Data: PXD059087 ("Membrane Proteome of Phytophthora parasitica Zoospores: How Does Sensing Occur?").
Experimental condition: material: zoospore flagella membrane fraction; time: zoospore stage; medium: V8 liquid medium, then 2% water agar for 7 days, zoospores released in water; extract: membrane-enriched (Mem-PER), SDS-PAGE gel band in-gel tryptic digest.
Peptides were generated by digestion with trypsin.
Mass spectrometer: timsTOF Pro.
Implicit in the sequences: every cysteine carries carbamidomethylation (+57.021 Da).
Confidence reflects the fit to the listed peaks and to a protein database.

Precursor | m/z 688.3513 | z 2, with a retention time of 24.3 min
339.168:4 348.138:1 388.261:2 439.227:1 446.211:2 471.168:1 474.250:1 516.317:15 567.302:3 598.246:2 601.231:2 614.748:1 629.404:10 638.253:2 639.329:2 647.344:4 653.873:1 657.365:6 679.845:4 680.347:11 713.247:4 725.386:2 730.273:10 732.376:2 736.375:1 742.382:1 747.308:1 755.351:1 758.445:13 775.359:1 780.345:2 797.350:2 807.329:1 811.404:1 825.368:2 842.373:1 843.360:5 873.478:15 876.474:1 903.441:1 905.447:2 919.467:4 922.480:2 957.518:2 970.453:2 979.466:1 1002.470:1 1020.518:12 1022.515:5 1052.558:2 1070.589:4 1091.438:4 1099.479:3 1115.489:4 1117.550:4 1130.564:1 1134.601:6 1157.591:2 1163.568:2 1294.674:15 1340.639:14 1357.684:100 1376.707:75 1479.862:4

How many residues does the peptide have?
12 residues in total.

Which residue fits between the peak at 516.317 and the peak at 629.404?
Observed 113.087, residue mass 113.084, matched to leucine or isoleucine (L/I).

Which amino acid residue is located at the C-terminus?
Residue: lysine (K).

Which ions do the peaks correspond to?
339.168: b3-17 | 388.261: y3 | 516.317: y5 | 567.302: y10^2 | 601.231: b5-17 | 629.404: y6 | 679.845: parent-17^2 | 730.273: b6-17 | 747.308: b6 | 758.445: y7 | 842.373: b7-18 | 843.360: b7-17 | 873.478: y8 | 970.453: b9-18 | 1020.518: y9 | 1099.479: b10-17

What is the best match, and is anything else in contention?
QNLM[Oxidation]DEIGAQIK
How sure: 0.99